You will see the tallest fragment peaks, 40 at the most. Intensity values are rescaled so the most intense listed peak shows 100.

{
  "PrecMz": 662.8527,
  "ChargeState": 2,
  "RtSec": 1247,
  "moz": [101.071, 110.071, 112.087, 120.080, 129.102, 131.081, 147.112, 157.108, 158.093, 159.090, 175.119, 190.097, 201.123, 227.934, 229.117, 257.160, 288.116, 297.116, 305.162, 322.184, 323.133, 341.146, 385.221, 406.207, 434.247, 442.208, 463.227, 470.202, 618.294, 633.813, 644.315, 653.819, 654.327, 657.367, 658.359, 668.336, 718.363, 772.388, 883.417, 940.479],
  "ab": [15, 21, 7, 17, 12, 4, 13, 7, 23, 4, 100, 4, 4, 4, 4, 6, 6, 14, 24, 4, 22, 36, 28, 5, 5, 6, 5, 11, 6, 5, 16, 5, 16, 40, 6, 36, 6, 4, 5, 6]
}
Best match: RLDAPN(deam)GASPAVR (prob. 0.80)
Peak annotations: imm(R-NH3) 112.087; y1-H2O 157.108; y1-NH3 158.093; y1 175.119; int(LD-CO) 201.123; int(LD) 229.117; y2-NH3 257.160; int(APN(deam)G) 341.146; b3 385.221; precursor-NH3²⁺ 654.327; y7 657.367; b6 668.336; y8 772.388; b9 883.417; y10 940.479

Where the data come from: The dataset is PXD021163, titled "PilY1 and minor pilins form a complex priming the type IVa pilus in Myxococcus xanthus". Species: Myxococcus xanthus DK 1622. Digestion of the proteins employed trypsin. MS instrument: Q Exactive.